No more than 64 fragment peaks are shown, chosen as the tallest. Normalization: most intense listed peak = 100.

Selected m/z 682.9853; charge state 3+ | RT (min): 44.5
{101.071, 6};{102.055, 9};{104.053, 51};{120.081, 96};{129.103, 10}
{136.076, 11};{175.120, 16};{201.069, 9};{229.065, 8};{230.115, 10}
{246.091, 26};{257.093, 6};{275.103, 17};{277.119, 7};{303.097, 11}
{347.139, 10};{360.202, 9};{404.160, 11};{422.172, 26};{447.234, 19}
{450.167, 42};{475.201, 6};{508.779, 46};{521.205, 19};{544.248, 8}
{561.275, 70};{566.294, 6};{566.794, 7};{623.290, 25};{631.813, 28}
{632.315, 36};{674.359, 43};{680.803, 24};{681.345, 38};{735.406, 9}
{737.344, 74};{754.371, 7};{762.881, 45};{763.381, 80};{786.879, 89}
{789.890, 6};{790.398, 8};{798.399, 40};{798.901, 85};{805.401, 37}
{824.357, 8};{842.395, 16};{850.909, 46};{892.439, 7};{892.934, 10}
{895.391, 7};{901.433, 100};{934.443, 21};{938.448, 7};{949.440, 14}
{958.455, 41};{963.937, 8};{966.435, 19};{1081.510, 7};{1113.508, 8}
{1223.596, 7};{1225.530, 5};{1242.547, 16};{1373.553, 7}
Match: MNTQVIDAAFEMINSGQR with a sodium ion in place of a proton (+21.982 Da); the site is not settled
Posterior probability: 75%
Lower-ranked matches: MNTQVLDAAFEMINSGQR, carrying a sodium ion in place of a proton (+21.982 Da) at an undetermined site - 15%
Observed mass: 2045.934 Da
Peak annotations, assuming the first: y16++ = 901.43 | imm. F = 120.08 | y14++ = 786.88 | y13++ = 737.34 | y5 = 561.28 | imm. M = 104.05 | y15++ = 850.91 | y6 = 674.36 | y17++ = 958.46 | y7 = 805.40 | b2 = 246.09 | y12++ = 680.80 | y8 = 934.44 | b9 = 966.44 | y4 = 447.23 | y1 = 175.12 | y15-NH3++ = 842.40 | b11 = 1242.55 | y17-H2O++ = 949.44 | internal-TQ = 230.12 | b3 = 347.14 | y3 = 360.20 | imm. E = 102.06 | b2-NH3 = 229.07 | b10 = 1113.51 | y5-NH3 = 544.25 | b7 = 824.36 | b8 = 895.39 | internal-FE = 277.12 | y9 = 1081.51 | y11 = 1223.60 | b4 = 475.20 | imm. Q = 101.07 | b11-NH3 = 1225.53

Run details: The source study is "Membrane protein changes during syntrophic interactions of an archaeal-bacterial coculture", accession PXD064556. The study covers Nitratidesulfovibrio vulgaris str. Hildenborough and Methanococcus maripaludis S2. Sample conditions: treatment: monoculture; material: whole cells; medium: CCMA medium, anaerobic, 37 °C; time: stationary phase. The digesting enzyme was trypsin. Mass spectrometer Orbitrap Exploris 480, fragmentation HCD.